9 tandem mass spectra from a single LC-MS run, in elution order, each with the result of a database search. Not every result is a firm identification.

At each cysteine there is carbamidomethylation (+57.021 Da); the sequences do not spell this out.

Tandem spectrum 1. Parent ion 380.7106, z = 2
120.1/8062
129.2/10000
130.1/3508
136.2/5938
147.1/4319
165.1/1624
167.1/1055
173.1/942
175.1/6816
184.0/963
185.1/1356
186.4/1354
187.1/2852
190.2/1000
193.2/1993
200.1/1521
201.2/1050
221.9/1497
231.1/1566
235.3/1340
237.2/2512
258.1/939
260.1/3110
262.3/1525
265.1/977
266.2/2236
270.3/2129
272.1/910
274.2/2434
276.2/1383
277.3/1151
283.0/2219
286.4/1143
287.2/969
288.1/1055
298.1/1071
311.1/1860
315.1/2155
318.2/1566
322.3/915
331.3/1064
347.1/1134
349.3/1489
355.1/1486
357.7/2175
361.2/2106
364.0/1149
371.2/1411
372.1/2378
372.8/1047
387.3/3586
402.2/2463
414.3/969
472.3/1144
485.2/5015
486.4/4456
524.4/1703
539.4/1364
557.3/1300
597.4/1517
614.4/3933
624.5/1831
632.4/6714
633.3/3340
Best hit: KGADIEK
ID confidence: speculative
Measured neutral mass: 759.407 Da
Annotated peaks:
mz,ion
147.1,y1
276.2,y2
355.1,b4-NH3
485.2,b5
614.4,b6
632.4,y6
633.3,y6+i

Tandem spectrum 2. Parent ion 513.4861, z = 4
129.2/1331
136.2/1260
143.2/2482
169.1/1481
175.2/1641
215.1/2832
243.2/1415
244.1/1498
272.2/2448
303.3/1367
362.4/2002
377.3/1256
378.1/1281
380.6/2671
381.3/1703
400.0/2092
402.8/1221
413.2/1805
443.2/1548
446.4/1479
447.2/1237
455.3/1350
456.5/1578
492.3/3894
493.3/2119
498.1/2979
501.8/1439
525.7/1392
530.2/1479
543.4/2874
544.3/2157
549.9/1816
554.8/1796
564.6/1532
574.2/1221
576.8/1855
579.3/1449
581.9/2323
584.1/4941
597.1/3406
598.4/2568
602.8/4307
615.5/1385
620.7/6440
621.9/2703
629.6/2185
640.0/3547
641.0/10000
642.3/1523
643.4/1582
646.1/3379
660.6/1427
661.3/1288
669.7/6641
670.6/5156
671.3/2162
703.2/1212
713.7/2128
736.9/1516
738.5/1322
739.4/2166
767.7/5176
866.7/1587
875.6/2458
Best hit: MGITDPNRKYDMHDMAR
ID confidence: good
Modifications: none
Monoisotopic mass: 2049.9183 Da
Protein's organism: Methylorubrum extorquens
Measured neutral mass: 2049.915 Da
Residues whose order the peaks leave open: G2-D5, N7-R8, K9-M12
Annotated peaks:
mz,ion
136.2,Imm-Y
175.2,y1
377.3,y3
492.3,y4
584.1,y9(2+)
602.8,b15(3+)
615.5,b6
629.6,y5
641.0,y16(3+)
767.7,y12(2+)
875.6,y7 or y14(2+)

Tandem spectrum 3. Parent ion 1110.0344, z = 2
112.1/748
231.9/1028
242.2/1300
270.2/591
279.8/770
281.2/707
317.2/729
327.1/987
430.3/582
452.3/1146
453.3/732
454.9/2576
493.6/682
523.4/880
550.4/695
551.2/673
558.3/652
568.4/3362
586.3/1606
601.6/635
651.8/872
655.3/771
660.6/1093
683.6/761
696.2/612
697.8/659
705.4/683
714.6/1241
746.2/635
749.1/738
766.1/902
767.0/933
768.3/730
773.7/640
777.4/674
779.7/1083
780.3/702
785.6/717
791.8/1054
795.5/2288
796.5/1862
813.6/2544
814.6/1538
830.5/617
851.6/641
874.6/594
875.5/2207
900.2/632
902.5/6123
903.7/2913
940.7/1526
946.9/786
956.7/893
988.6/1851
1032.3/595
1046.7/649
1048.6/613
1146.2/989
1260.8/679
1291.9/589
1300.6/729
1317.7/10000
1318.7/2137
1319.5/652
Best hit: no confident match
Measured neutral mass: 2218.054 Da

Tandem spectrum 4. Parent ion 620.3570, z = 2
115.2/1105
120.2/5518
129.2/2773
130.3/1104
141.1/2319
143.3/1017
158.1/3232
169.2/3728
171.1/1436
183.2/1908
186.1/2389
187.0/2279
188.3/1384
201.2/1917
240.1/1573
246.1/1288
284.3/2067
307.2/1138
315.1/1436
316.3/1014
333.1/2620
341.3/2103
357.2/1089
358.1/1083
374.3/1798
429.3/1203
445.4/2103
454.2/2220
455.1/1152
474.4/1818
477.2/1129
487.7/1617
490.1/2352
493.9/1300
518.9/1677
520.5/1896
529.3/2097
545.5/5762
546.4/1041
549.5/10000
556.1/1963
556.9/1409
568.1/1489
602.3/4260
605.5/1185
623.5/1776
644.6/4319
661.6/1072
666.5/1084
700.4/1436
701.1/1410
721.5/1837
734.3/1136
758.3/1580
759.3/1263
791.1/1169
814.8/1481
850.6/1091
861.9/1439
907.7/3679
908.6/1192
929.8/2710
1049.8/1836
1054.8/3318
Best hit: AAPADGLVALVSR
ID confidence: fair
Measured neutral mass: 1238.699 Da
Annotated peaks:
mz,ion
115.2,a2
143.3,b2
240.1,b3
474.4,y4
545.5,y5
546.4,y5+i
549.5,y11(2+)
644.6,y6
814.8,y8
929.8,y9

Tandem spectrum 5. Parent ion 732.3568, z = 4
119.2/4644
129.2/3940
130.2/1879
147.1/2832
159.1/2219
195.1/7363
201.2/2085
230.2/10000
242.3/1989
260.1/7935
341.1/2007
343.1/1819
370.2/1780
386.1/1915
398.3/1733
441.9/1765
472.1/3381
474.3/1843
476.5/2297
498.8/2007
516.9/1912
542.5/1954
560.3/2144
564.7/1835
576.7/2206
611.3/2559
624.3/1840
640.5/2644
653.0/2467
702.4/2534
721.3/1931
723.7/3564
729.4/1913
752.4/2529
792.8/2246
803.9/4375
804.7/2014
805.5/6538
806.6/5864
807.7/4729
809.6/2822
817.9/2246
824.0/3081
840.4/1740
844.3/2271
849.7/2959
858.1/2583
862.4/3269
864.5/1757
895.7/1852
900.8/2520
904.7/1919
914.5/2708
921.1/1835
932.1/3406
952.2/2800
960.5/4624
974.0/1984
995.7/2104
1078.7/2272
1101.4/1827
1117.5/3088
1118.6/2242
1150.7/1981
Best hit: no peptide assigned
Measured neutral mass: 2925.398 Da

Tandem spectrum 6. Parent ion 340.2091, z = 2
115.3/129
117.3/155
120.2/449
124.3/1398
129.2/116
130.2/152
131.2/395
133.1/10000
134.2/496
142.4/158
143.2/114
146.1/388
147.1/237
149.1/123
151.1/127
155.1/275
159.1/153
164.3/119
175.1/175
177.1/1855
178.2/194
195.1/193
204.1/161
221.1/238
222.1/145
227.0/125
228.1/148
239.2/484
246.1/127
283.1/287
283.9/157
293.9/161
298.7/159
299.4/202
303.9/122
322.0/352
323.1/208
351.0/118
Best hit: unassigned
Measured neutral mass: 678.404 Da

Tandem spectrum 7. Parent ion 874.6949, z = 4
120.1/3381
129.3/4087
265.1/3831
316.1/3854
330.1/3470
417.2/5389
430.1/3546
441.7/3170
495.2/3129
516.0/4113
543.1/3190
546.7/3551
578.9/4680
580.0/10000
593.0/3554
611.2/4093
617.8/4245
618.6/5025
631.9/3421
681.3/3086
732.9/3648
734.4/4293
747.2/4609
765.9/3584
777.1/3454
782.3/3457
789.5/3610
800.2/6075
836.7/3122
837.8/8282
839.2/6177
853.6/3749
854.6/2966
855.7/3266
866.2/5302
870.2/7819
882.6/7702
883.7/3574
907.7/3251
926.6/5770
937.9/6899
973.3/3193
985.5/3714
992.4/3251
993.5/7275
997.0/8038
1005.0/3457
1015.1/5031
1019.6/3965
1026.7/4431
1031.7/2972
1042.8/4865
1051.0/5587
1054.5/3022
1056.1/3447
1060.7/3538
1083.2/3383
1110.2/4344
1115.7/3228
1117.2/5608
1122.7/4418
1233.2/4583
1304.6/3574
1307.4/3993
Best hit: unassigned
Measured neutral mass: 3494.750 Da

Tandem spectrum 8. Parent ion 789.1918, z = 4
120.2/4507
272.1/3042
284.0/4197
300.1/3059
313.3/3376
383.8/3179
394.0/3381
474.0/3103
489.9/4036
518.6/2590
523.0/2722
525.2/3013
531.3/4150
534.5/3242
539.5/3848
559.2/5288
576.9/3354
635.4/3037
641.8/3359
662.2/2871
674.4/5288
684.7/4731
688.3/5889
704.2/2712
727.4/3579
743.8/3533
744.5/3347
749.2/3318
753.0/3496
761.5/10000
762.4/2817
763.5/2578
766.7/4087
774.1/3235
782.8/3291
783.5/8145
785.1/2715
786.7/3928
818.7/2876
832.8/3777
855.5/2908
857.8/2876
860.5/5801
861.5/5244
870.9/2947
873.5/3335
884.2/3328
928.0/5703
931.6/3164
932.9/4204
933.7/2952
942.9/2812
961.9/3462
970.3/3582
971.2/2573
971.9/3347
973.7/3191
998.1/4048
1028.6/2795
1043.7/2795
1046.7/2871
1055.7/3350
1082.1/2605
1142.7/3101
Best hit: QVLAQLITEAALDQKTTDLGLAVSDATVLR
ID confidence: good
Modifications: none
Monoisotopic mass: 3152.7293 Da
Measured neutral mass: 3152.738 Da
Residues whose order the peaks leave open: Q1-G20, D25-R30
Annotated peaks:
mz,ion
313.3,a3
523.0,y10(2+)
635.4,b6-H2O or y18(3+)
674.4,y6
761.5,y7
762.4,y7+i
766.7,y15(2+) or b7
785.1,precursor-H2O(4+)
860.5,y8
931.6,y9
1046.7,b20-H2O(2+)
1055.7,b20(2+)

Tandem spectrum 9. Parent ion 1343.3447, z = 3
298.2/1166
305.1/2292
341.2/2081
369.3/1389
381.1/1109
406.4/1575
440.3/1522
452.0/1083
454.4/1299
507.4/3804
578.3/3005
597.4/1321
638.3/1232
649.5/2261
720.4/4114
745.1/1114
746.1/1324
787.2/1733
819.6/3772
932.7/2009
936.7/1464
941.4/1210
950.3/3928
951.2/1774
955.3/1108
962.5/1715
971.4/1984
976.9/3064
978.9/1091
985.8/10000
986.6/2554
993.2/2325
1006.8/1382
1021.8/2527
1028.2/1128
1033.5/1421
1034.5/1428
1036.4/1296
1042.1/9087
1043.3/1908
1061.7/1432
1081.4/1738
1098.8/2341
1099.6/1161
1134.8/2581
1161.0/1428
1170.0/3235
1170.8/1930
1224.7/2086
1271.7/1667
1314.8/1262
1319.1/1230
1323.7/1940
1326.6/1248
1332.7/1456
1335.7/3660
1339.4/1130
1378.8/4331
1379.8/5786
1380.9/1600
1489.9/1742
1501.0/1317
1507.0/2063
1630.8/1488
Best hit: no confident match
Measured neutral mass: 4027.012 Da

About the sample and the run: Material from Methylorubrum extorquens PA1 was analysed. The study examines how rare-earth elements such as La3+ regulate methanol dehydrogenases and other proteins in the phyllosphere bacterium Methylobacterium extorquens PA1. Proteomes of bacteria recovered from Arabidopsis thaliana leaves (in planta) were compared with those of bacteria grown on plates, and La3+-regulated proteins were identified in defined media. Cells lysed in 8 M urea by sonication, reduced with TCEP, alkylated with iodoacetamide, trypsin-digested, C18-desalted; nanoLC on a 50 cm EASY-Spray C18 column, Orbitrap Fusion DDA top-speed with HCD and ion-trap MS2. The sample: strain: PA1; material: bacterial cells. enzyme=trypsin. Setup: Orbitrap Fusion, HCD. Fragment tolerance: 0.5 m/z.